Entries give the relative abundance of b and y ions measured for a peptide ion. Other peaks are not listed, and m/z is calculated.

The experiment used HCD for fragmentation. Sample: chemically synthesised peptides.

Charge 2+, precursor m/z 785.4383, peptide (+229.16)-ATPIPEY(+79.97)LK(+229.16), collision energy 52
301.207 100 b1
376.276 29 y1
402.255 53 b2
489.360 9 y2
499.308 2 b3
612.392 4 b4
732.389 2 y3
958.485 2 y5

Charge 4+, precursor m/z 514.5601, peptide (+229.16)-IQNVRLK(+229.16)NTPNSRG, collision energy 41
265.638 8 y5(2+)
319.172 12 y3
343.254 49 b1
420.766 27 b5(2+)
433.215 14 y4
457.939 4 y10(3+)
471.313 69 b2
475.642 27 b8(3+)
509.324 39 b9(3+)
528.976 4 y12(3+)
530.268 100 y5
541.675 4 b10(3+)
551.812 37 y8(2+)
571.662 27 y13(3+)
579.689 51 b11(3+)
585.356 98 b3
608.354 80 y9(2+)
608.700 37 b12(3+)
631.316 22 y6
684.424 16 b4
745.359 20 y7
792.960 8 y12(2+)
856.990 14 y13(2+)

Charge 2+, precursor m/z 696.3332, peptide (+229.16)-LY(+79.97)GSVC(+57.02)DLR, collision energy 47
175.119 59 y1
288.203 100 y2
343.254 21 b1
403.230 2 y3
563.261 2 y4
586.284 7 b2
643.305 7 b3
730.337 10 b4
806.383 3 y7
829.406 2 b5

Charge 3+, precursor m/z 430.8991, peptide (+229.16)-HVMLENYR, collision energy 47
175.119 34 y1
184.118 12 b1(2+)
233.652 2 b2(2+)
338.182 6 y2
367.229 100 b1
452.225 7 y3
466.298 20 b2
581.268 5 y4
597.338 2 b3
694.352 3 y5

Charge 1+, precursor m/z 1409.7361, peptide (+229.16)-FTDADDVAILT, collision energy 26
377.239 3 b1
478.286 3 b2
593.313 17 b3
664.350 5 b4
779.377 22 b5
894.404 48 b6
993.473 43 b7
1064.510 73 b8
1177.594 100 b9
1290.678 77 b10

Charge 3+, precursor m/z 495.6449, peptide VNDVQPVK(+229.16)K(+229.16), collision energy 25
214.119 7 b2
329.146 26 b3
367.270 4 y2(2+)
376.276 11 y1
428.214 7 b4
465.331 100 y4(2+)
529.360 52 y5(2+)
556.273 4 b5
578.895 15 y6(2+)
636.408 37 y7(2+)
693.429 11 y8(2+)

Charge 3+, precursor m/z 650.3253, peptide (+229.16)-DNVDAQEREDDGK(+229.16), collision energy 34
345.197 7 b1
376.276 2 y1
433.297 43 y2
459.240 2 b2
474.751 13 y6(2+)
548.324 15 y3
558.308 3 b3
579.291 6 b8(2+)
603.302 2 y8(2+)
638.820 100 y9(2+)
643.812 2 b9(2+)
663.351 7 y4
673.335 48 b4
696.334 3 y10(2+)
701.326 27 b10(2+)
744.373 5 b5
745.868 3 y11(2+)
758.839 55 b11(2+)
787.350 1 b12(2+)
792.394 5 y5
802.889 9 y12(2+)
872.431 4 b6
1001.474 4 b7

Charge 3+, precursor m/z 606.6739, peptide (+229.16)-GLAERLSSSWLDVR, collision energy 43
175.119 27 y1
274.187 100 y2
287.192 4 b1
378.732 4 b5(2+)
389.214 1 y3
400.276 6 b2
471.313 8 b3
502.298 1 y4
522.306 1 b8(2+)
565.822 5 b9(2+)
600.355 5 b4
658.862 4 b10(2+)
688.378 1 y5
715.404 2 b11(2+)
772.917 12 b12(2+)
775.410 1 y6
862.442 1 y7
949.474 2 y8
1062.558 1 y9
1316.716 1 b10

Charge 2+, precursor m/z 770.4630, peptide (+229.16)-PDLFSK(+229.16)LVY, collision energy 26
442.250 38 b2
555.334 7 b3
573.850 13 b6(2+)
630.392 34 b7(2+)
679.926 100 b8(2+)
702.402 6 b4
751.492 4 y4
789.434 2 b5
838.524 9 y5
985.592 10 y6
1098.676 30 y7
1213.703 2 y8

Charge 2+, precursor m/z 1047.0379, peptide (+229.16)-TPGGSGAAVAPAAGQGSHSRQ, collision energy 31
303.178 3 y2
331.218 100 b1
390.210 6 y3
485.292 4 b3
527.268 4 y4
542.314 4 b4
548.268 1 y11(2+)
614.300 2 y5
629.346 5 b5
671.322 6 y6
686.367 4 b6
757.404 9 b7
799.381 2 y7
828.441 15 b8
856.402 9 y8
881.933 59 y20(2+)
927.510 29 b9
974.003 20 b20(2+)
998.547 34 b10
1095.529 49 y11
1166.566 34 y12
1237.674 4 b13
1265.635 10 y13
1336.672 8 y14
1407.709 3 y15
1464.730 4 y16
1566.807 2 b17
1762.858 27 y20

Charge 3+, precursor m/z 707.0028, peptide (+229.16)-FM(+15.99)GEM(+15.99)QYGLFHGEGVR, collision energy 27
175.119 25 y1
327.670 75 y6(2+)
331.209 25 y3
401.204 50 y7(2+)
457.746 25 y8(2+)
486.257 50 y9(2+)
517.273 100 y5
524.274 12 b2
567.788 38 y10(2+)
654.332 100 y6
705.335 25 y12(2+)
710.338 50 b4
801.400 75 y7
801.868 12 b11(2+)
857.373 25 b5
914.484 12 y8
971.506 62 y9
985.432 25 b6
1134.569 25 y10